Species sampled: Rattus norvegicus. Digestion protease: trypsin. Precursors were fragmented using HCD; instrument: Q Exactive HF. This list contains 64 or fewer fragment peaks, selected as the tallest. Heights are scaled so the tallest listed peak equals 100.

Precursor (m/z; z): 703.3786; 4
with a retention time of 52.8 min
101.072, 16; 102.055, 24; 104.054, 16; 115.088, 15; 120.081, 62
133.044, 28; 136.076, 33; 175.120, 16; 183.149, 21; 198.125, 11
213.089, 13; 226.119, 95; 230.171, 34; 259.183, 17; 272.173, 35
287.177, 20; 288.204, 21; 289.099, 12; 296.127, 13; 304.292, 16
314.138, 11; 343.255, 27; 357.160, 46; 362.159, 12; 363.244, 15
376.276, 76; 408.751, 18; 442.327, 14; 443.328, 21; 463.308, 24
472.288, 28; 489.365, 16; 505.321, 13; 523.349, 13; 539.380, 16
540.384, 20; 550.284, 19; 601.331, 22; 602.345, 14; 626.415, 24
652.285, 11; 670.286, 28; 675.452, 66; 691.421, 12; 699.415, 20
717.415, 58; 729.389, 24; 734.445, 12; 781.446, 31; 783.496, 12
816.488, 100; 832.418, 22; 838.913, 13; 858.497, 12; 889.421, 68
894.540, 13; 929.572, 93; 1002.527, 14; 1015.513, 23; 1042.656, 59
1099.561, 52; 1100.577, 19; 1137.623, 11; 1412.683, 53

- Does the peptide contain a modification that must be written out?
  Yes. Modification(s): a TMT 6/10/11-plex tag on the N-terminus, carbamidomethylation on C4 and carbamidomethylation on C16.

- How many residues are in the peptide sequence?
  It has 22 residues.

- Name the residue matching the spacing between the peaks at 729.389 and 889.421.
  Measured gap 160.032 versus residue mass 160.031: a match to cysteine (C) with carbamidomethylation.

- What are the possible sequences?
  [+229.1629]-ILTC[+57.0215]VLLPQMPSEPIC[+57.0215]QESLPR
Assignment confidence: high

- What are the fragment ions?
  175.120 is y1, 272.173 is y2, 472.288 is y4, 601.331 is y5, 729.389 is y6, 889.421 is y7, 1099.561 is y9, 550.284 is y9^2+, 1412.683 is y12, 343.255 is b1, 717.415 is b4, 816.488 is b5, 929.572 is b6, 1042.656 is b7, 539.380 is b3-H2O, 699.415 is b4-H2O, 296.127 is int. PSE-H2O, 314.138 is int. PSE, 357.160 is int. PQM, 670.286 is int. PQMPSE, 101.072 is immonium Q, 102.055 is immonium E, 104.054 is immonium M, 133.044 is immonium C(cam), 230.171 is intact tag

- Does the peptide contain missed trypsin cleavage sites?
  Count: 0.

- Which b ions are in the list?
  b1, b4, b5, b6 and b7.